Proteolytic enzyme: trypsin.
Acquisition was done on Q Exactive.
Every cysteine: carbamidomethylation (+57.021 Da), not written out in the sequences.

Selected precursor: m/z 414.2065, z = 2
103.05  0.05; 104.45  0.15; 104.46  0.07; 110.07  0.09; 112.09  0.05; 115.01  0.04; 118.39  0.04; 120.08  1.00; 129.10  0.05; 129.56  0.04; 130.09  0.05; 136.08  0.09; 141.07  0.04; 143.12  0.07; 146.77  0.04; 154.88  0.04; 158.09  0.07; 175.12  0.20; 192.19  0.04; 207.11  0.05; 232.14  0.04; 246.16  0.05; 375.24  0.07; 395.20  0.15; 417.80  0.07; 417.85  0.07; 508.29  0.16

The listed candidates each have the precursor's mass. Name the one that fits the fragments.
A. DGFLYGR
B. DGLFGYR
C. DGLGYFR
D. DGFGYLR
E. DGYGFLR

Answer: A

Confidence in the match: very strong
What each peak is:
immonium R-NH3: 112.09
immonium F: 120.08
immonium Y: 136.08
y1-NH3: 158.09
y1: 175.12
y2: 232.14
y3: 395.20
y4: 508.29